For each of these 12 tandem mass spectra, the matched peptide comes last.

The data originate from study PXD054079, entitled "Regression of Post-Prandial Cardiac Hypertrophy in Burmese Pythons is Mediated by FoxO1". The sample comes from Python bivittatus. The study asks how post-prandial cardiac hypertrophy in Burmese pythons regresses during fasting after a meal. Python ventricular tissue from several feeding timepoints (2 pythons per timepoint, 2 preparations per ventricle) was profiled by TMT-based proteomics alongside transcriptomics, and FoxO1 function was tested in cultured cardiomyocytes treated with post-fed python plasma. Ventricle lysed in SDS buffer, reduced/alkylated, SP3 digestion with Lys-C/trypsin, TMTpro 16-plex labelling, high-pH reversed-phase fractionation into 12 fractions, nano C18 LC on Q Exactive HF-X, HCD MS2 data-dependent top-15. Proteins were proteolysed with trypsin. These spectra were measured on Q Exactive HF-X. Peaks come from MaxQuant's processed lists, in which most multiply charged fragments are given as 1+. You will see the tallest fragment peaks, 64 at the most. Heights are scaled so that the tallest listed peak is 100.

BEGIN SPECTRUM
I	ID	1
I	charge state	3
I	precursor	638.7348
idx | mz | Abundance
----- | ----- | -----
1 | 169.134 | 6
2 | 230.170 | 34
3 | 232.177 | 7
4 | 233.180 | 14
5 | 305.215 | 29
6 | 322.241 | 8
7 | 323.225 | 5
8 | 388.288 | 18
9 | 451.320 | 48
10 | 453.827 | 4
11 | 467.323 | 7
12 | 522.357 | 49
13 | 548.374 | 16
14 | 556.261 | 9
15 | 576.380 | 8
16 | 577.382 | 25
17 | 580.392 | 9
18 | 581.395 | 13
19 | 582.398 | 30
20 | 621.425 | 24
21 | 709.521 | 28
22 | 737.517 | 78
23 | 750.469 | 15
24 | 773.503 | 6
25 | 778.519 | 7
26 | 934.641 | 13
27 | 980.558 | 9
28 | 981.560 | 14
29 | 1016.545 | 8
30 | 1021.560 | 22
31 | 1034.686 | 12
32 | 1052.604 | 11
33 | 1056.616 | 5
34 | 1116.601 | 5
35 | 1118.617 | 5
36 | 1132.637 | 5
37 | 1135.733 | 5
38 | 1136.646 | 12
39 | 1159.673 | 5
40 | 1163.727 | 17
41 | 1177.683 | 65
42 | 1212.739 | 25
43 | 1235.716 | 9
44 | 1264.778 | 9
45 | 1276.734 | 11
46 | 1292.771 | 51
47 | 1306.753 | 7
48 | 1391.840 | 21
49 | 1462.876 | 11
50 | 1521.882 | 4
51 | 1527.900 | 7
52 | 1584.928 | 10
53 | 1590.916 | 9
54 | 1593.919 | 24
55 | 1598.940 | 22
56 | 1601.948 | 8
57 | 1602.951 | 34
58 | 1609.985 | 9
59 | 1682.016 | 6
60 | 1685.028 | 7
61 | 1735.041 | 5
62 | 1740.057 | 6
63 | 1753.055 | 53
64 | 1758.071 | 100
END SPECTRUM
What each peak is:
whole tag 305.215
y1 451.320
b3²⁺ 467.323
y2 522.357
int(PVTEE) 556.261
y3 621.425
a1 709.521
b1 737.517
y4 750.469
y6 980.558
y6 iso1 981.560
b4 1034.686
a5 1135.733
b5 1163.727
a6 1264.778
b6 1292.771
b7 1391.840
b8 1462.876
Sequences that fit:
1. (tmtpro)-K(tmtpro)PVTEEVAK(tmtpro) selected as M+1 (0.99)
Calculated mass: 1912.1815 Da; Matched intensity: 38%; From protein: Titin (TTN, A0A9F5I8Y1); Residues: 8783-8791

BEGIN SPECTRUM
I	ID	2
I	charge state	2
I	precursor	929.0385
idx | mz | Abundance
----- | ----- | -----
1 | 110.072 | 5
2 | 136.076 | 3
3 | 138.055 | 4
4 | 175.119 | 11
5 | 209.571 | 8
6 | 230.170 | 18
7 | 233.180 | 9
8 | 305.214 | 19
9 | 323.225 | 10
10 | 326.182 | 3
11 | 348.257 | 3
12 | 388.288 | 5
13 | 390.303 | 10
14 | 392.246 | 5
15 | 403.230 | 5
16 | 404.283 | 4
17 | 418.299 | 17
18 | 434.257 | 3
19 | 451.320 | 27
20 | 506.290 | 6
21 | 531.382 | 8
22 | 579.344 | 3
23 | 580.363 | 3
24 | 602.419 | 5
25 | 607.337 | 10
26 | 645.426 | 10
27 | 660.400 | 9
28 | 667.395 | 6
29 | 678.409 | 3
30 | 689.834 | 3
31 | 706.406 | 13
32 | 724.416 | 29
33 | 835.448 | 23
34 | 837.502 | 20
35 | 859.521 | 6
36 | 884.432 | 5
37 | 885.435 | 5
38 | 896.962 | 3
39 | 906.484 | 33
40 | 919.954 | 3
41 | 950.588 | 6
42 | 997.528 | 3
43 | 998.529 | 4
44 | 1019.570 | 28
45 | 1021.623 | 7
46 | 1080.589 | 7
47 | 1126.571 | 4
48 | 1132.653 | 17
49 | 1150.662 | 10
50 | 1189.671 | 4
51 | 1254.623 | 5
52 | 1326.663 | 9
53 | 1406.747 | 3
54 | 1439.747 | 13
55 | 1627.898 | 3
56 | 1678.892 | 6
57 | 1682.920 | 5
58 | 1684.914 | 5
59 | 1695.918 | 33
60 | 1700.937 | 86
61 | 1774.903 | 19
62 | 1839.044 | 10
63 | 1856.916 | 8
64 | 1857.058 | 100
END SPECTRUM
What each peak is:
whole tag 305.214
b1 392.246
y1 451.320
b2 506.290
a3 579.344
y2 580.363
b3 607.337
y3 667.395
a4 678.409
b4 706.406
y4 724.416
b5 835.448
y5 837.502
b6 906.484
y6 950.588
b7 1019.570
y7 1021.623
b8 1132.653
y8 1150.662
b9 1189.671
Sequences that fit:
1. (tmtpro)-SNTVEAIIGSEK(tmtpro) selected as M+1 (0.99)
Calculated mass: 1855.0548 Da; Matched intensity: 36%; From protein: RNA-binding protein 20 (RBM20, A0A9F2REA0); Residues: 459-470

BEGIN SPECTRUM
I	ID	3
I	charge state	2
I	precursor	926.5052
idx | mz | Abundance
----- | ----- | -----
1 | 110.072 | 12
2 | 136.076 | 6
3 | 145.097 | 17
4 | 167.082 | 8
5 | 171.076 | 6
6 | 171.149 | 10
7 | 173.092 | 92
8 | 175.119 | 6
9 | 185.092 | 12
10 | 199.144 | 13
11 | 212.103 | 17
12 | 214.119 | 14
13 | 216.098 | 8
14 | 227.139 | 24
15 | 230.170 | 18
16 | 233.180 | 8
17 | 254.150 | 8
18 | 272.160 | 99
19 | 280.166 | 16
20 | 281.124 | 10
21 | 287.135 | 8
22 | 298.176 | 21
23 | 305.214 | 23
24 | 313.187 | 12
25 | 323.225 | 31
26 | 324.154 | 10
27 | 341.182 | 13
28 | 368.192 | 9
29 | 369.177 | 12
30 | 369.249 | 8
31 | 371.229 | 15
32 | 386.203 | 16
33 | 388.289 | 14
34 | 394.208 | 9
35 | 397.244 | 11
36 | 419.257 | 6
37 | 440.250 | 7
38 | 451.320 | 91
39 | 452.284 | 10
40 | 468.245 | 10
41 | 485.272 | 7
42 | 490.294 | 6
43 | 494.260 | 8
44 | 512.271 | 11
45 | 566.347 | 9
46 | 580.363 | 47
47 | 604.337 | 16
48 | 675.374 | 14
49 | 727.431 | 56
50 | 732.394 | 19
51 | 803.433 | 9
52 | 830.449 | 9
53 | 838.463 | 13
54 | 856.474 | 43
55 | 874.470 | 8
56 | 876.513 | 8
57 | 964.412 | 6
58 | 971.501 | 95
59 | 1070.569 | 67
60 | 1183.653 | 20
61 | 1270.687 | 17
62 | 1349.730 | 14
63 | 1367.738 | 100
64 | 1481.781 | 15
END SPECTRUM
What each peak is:
a2 145.097
int(PS-H2O) 167.082
int(VV-CO) 171.149
b2 173.092
int(PS) 185.092
int(VV) 199.144
int(NP) 212.103
int(VN) 214.119
b3-H2O 254.150
b3 272.160
int(PSL-H2O) 280.166
int(PSL) 298.176
whole tag 305.214
int(VVN) 313.187
b4 371.229
int(PSLV) 397.244
y1 451.320
b5-NH3 468.245
b5 485.272
int(PSLVD) 512.271
y2 580.363
y9-H2O²⁺ 675.374
y3 727.431
y10-H2O²⁺ 732.394
y4-H2O 838.463
y4 856.474
y5 971.501
y6 1070.569
y7 1183.653
y8 1270.687
y9-H2O 1349.730
y9 1367.738
y10 1481.781
Sequences that fit:
1. TAVVNPSLVDEFEK(tmtpro) (0.99)
Calculated mass: 1850.9950 Da; Matched intensity: 76%; From protein: ATP synthase subunit d, mitochondrial (ATP5PD, A0A9F5MX11); Residues: 59-72

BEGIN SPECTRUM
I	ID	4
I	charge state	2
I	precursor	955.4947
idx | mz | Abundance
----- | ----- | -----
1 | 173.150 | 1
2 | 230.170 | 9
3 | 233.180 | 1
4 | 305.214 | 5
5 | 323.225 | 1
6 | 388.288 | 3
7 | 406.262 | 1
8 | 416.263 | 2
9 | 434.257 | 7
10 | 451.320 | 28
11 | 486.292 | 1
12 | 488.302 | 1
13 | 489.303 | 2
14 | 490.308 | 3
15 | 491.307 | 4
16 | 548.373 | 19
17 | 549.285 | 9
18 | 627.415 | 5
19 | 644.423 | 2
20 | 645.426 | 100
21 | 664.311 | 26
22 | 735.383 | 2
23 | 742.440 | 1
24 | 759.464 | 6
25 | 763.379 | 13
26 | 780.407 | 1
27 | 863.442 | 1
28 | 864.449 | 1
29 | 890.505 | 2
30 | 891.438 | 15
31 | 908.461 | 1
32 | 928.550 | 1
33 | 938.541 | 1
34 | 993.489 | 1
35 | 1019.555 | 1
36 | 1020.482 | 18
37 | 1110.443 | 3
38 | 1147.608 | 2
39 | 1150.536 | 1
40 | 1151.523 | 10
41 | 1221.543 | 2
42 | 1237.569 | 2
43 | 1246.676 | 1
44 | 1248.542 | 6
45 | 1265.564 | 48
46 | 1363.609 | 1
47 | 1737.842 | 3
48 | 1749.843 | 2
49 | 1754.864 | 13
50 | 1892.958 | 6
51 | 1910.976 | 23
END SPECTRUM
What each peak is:
whole tag 305.214
a1 406.262
b1 434.257
y1 451.320
y2 548.373
b2 549.285
y3-H2O 627.415
y3 645.426
b3 664.311
a4 735.383
y4-NH3 742.440
y4 759.464
b4 763.379
a5 863.442
a5 iso1 864.449
y5 890.505
b5 891.438
y6 1019.555
b6 1020.482
y7 1147.608
b7 1151.523
a8 1237.569
y8 1246.676
b8-NH3 1248.542
b8 1265.564
Sequences that fit:
1. (tmtpro)-EDDVQQ(deam)MNPPK(tmtpro) (0.99)
Calculated mass: 1908.9748 Da; Matched intensity: 79%; From protein: Myosin heavy chain, cardiac muscle isoform isoform X3 (LOC103050634, A0A9F2QWV4); Residues: 160-170

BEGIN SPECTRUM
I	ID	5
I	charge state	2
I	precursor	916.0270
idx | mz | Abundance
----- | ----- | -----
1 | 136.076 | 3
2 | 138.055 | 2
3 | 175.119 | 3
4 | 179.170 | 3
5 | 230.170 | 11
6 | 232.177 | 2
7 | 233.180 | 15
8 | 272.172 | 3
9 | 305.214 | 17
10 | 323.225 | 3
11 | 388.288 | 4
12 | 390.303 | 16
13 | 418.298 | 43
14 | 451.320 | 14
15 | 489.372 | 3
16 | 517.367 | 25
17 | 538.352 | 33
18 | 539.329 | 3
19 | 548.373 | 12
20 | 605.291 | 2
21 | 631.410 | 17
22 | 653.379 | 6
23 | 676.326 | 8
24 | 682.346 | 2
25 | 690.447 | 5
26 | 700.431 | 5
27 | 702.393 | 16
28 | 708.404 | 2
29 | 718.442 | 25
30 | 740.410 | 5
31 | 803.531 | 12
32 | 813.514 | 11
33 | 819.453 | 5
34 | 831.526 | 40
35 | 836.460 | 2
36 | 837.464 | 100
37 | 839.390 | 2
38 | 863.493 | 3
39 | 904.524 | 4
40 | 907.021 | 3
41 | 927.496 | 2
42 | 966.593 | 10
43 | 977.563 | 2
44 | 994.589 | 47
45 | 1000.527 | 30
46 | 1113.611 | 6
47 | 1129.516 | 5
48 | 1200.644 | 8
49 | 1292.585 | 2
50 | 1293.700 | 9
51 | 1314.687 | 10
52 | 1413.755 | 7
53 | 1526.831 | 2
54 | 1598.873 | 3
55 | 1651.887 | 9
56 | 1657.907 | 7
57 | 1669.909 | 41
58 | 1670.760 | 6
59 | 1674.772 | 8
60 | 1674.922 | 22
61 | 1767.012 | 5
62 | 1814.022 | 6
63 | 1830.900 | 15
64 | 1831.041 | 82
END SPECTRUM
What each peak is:
Imm-Y 136.076
whole tag 305.214
a1 390.303
b1 418.298
y1 451.320
a2 489.372
b2 517.367
y2 538.352
b3 631.410
y3 653.379
a4 690.447
b4-H2O 700.431
b4 718.442
y4 740.410
a5 803.531
b5-H2O 813.514
y5-H2O 819.453
b5 831.526
y5 837.464
p-H2O²⁺ 907.021
a6 966.593
b6-NH3 977.563
b6 994.589
y6 1000.527
y7 1113.611
y8 1200.644
b9 1293.700
y9 1314.687
y10 1413.755
p 1831.041
Sequences that fit:
1. (tmtpro)-LVNSLYPSDSK(tmtpro) (0.99)
Calculated mass: 1830.0384 Da; Matched intensity: 72%; From protein: Transgelin (TAGLN, A0A9F2KU61); Residues: 106-116

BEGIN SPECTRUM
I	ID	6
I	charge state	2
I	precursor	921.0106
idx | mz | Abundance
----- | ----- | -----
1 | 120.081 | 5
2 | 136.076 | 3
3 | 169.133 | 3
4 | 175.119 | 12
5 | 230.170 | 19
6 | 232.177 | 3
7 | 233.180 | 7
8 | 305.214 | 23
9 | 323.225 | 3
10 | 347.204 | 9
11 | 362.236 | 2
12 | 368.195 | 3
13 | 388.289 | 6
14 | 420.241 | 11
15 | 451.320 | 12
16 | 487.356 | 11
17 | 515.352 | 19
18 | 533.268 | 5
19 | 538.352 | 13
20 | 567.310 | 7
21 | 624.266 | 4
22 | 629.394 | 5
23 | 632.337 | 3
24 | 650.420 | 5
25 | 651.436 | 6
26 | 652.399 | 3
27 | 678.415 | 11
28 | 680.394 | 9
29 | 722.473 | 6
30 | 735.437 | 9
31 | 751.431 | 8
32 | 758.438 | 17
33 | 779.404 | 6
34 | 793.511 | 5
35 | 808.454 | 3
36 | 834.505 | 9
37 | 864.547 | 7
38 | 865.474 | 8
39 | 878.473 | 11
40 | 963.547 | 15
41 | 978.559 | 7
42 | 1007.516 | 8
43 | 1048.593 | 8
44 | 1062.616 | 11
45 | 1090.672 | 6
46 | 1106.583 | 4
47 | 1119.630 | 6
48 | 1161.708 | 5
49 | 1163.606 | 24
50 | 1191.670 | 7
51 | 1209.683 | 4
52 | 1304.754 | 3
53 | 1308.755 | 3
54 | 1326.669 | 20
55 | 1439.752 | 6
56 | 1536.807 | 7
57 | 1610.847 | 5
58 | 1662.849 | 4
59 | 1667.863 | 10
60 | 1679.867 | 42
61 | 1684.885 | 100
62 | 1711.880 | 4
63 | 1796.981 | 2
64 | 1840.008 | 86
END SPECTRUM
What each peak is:
Imm-F 120.081
Imm-Y 136.076
y1 175.119
whole tag 305.214
y3 347.204
a2 487.356
b2 515.352
y5 533.268
y6 632.337
a3 650.420
b3 678.415
b4 735.437
y7 779.404
b5 834.505
y8 878.473
b6 963.547
y9 1007.516
b7 1062.616
y10 1106.583
y11 1163.606
b8-H2O 1191.670
b8 1209.683
b9 1308.755
y12 1326.669
y13 1439.752
Sequences that fit:
1. (tmtpro)-PLYGVEVFVGETAR (0.99)
Calculated mass: 1840.0055 Da; Matched intensity: 35%; From protein: Titin (TTN, A0A9F5I8Y1); Residues: 11048-11061

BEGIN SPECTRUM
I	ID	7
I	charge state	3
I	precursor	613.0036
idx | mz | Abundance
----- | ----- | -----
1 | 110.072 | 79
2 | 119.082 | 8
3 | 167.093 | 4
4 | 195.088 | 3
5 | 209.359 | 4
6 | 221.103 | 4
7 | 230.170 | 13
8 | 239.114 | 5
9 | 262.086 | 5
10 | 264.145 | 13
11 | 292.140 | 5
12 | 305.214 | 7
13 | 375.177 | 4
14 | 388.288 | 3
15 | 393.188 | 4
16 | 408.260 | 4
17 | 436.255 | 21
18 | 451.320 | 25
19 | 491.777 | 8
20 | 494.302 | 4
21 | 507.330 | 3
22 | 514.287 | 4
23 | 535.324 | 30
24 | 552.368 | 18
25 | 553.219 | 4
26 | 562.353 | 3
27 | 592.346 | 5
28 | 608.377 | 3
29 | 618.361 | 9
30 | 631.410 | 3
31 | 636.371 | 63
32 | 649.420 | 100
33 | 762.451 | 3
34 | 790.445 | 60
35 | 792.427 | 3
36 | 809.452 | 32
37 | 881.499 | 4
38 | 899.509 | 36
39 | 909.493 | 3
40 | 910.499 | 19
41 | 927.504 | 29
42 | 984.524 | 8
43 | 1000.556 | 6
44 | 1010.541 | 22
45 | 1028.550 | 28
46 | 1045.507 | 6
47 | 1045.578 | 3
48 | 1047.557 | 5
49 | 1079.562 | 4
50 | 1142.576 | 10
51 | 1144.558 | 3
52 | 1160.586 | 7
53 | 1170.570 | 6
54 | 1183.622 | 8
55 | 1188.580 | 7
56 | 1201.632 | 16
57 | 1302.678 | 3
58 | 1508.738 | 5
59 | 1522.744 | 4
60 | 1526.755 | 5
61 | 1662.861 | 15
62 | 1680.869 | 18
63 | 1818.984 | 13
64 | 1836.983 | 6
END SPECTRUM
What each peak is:
Imm-H 110.072
int(GH-CO) 167.093
int(GH) 195.088
int(HT-H2O) 221.103
int(HT) 239.114
int(TC(cam)) 262.086
int(PGH) 292.140
whole tag 305.214
int(TPGH) 393.188
a1 408.260
b1 436.255
y1 451.320
a2 507.330
b2 535.324
y2 552.368
int(PGHTC(cam)) 553.219
a3 608.377
b3-H2O 618.361
y3-H2O 631.410
b3 636.371
y3 649.420
a5 762.451
b5 790.445
y4-NH3 792.427
y4 809.452
a6 899.509
b6-H2O 909.493
y5 910.499
b6 927.504
a7 1000.556
b7-H2O 1010.541
b7 1028.550
y6 1047.557
a8 1160.586
b8-H2O 1170.570
y8-H2O 1183.622
b8 1188.580
y8 1201.632
y9 1302.678
Sequences that fit:
1. (tmtpro)-MVTPGHTC(cam)PTK(tmtpro) (0.99)
Calculated mass: 1835.9883 Da; Matched intensity: 80%; From protein: Fructose-bisphosphate aldolase (ALDOC, A0A9F2RCU9); Residues: 242-252; Cleavage: one end was not made by the enzyme

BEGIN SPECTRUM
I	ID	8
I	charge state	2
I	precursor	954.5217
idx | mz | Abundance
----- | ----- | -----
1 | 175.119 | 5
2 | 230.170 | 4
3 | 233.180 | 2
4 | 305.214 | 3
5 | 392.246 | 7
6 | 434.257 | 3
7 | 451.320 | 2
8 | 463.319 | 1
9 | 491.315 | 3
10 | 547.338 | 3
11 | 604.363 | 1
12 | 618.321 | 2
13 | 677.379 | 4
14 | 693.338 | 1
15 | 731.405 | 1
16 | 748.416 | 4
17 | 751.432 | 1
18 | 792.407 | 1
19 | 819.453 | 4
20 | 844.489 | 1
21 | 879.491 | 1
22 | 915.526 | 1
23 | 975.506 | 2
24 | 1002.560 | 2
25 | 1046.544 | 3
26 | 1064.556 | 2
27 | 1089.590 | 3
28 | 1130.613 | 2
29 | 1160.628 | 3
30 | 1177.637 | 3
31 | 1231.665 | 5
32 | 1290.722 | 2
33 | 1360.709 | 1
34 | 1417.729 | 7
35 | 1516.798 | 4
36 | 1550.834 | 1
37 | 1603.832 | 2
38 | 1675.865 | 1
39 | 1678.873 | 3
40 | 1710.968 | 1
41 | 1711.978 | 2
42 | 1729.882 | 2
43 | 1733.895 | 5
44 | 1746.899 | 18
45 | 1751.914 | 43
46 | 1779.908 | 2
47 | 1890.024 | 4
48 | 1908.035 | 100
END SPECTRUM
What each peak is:
y1 175.119
whole tag 305.214
b1 392.246
a2 463.319
b2 491.315
y5 618.321
b4 677.379
y6 731.405
b5 748.416
b6 819.453
y7 844.489
y8 915.526
b8-H2O 975.506
y9 1002.560
b9-H2O 1046.544
b9 1064.556
y10 1089.590
y11 1160.628
b10 1177.637
y12 1231.665
b11 1290.722
y13 1360.709
y14 1417.729
y15 1516.798
p 1908.035
Sequences that fit:
1. (tmtpro)-SVGEAASSALLSVQER (0.99)
Calculated mass: 1907.0285 Da; Matched intensity: 62%; From protein: Titin (TTN, A0A9F5I8Y1); Residues: 7589-7604; Cleavage: one end was not made by the enzyme

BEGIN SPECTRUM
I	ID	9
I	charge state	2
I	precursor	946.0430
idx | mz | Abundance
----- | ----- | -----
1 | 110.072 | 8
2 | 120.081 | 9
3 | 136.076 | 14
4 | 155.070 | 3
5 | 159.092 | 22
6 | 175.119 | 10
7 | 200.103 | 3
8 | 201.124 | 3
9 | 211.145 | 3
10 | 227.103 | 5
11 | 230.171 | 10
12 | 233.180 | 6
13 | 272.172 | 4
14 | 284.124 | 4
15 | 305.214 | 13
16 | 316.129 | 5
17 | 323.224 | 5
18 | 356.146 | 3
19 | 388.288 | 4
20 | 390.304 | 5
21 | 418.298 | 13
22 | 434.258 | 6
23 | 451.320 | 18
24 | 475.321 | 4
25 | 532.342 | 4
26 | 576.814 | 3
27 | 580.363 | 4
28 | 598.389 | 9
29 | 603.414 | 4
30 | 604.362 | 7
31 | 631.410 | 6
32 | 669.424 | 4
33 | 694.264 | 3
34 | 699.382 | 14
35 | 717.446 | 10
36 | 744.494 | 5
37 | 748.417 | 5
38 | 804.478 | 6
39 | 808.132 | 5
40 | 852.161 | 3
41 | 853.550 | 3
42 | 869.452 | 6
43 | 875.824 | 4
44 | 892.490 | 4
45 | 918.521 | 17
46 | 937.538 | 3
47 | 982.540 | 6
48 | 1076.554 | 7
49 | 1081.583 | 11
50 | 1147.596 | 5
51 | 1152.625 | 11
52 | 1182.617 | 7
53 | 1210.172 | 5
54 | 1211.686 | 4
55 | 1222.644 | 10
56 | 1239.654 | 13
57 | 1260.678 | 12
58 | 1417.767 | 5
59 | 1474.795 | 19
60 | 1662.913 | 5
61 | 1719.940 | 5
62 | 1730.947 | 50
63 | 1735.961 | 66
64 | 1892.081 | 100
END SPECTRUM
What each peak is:
Imm-W 159.092
y1 175.119
whole tag 305.214
a1 390.304
b1 418.298
b2 475.321
b3 532.342
a4 603.414
b4 631.410
y5-NH3 699.382
b5 744.494
p-NH3²⁺ 937.538
y8 1076.554
y9 1147.596
y10 1260.678
Sequences that fit:
1. (tmtpro)-LGGVIALSC(cam)W(diox)LPLR (0.85)
2. another sequence or form (0.15)
Calculated mass: 1890.0722 Da; Matched intensity: 19%; From protein: Acyl-protein thioesterase 1 (LYPLA1, A0A9F2QUW6); Residues: 136-149

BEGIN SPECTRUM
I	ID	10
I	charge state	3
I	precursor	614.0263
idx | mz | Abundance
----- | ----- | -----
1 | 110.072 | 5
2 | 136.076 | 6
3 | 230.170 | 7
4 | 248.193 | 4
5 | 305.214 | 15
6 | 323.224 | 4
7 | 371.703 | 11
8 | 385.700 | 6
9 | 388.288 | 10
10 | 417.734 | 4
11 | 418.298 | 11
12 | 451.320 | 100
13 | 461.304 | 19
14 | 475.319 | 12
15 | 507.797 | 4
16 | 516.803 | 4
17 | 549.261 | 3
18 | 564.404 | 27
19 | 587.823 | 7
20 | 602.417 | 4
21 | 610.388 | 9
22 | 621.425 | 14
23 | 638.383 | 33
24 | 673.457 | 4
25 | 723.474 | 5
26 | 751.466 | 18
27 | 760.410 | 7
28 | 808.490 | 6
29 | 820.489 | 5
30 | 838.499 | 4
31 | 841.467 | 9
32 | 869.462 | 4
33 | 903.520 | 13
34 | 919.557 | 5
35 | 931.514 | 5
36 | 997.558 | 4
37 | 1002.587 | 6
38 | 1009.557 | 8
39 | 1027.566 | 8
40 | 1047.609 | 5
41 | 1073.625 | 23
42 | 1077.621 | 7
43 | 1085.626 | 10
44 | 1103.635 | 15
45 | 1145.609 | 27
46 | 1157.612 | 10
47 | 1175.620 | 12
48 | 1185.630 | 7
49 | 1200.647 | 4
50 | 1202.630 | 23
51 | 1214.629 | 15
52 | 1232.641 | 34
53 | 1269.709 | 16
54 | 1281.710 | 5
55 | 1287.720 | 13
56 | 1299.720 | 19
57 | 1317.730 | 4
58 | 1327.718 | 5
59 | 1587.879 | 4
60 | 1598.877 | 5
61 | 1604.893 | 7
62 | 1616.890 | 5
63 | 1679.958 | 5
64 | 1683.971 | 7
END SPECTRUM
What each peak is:
Imm-Y 136.076
whole tag 305.214
b1 418.298
y1 451.320
b2 475.319
y2 564.404
a3 610.388
b3 638.383
a4 723.474
b4 751.466
b5-H2O 820.489
b5 838.499
b6-H2O 919.557
b8-H2O 1157.612
b8 1175.620
Sequences that fit:
1. (tmtpro)-LGYISVVDTLK(tmtpro) with an aluminium ion in place of three protons (+23.958 Da) (unlocalised) (0.90)

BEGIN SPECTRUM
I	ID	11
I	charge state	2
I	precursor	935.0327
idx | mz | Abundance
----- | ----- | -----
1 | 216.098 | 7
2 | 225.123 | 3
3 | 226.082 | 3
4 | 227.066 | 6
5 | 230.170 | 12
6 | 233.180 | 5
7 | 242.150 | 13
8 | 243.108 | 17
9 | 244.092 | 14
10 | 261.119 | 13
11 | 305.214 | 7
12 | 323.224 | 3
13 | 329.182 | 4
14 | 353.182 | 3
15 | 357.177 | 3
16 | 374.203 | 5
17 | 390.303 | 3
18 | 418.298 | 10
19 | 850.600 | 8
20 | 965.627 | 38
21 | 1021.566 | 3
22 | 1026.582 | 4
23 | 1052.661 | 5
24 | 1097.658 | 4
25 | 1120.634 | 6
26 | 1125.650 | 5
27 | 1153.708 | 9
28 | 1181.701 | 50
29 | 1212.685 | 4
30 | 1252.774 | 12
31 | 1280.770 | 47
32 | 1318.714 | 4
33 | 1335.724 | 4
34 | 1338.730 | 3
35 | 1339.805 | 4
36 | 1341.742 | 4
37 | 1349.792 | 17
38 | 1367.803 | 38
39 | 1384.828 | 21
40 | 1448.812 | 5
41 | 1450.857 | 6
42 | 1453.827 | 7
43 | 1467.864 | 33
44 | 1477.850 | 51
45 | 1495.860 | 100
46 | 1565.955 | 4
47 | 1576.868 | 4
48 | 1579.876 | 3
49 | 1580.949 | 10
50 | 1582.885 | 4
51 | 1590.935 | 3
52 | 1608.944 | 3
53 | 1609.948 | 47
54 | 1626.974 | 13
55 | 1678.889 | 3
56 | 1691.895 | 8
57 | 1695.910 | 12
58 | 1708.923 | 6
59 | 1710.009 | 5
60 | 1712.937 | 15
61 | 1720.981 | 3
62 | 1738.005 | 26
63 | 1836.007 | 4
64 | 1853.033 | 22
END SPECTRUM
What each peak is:
int(SQ) 216.098
int(QL) 242.150
y2-H2O 243.108
y2-NH3 244.092
y2 261.119
whole tag 305.214
int(SQL) 329.182
y3-NH3 357.177
y3 374.203
a1 390.303
b1 418.298
b2 850.600
b3 965.627
b4 1052.661
a5 1153.708
b5 1181.701
a6 1252.774
b6 1280.770
a7 1339.805
b7-H2O 1349.792
b7 1367.803
a8 1467.864
b8-H2O 1477.850
b8 1495.860
a9 1580.949
b9-H2O 1590.935
b9 1608.944
Sequences that fit:
1. (tmtpro)-LK(tmtpro)DSEVSQLQN (0.99)
Calculated mass: 1868.0500 Da; Matched intensity: 64%; From protein: L-lactate dehydrogenase (LDHB, A0A9F2QUR2); Residues: 308-318; Cleavage: one end was not made by the enzyme

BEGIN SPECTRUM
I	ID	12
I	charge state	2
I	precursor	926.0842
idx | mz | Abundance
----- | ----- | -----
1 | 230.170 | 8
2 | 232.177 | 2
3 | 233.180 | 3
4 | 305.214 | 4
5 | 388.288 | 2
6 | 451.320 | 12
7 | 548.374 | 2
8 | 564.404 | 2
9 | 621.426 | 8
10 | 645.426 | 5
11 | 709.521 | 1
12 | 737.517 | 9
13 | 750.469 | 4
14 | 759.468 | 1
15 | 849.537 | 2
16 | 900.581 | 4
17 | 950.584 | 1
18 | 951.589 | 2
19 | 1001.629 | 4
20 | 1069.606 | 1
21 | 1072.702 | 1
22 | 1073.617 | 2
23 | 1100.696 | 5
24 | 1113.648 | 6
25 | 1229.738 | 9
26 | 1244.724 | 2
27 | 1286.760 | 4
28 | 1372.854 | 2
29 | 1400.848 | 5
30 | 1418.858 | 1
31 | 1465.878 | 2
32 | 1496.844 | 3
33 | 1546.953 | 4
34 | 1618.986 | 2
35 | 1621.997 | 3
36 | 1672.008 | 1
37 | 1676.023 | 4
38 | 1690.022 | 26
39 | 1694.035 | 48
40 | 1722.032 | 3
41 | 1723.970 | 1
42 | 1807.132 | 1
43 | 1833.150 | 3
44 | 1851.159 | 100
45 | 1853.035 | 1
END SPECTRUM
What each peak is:
whole tag 305.214
y1 451.320
y2 564.404
y3 621.426
a1 709.521
b1 737.517
y4 750.469
y5 849.537
b2 900.581
y6 950.584
y6 iso1 951.589
b3 1001.629
a4 1072.702
b4 1100.696
y7 1113.648
b5 1229.738
b6 1286.760
Sequences that fit:
1. (tmtpro)-K(tmtpro)YTVEGLK(tmtpro) selected as M+1 (0.99)
Calculated mass: 1849.1495 Da; Matched intensity: 25%; From protein: Titin (TTN, A0A9F5I8Y1); Residues: 16070-16077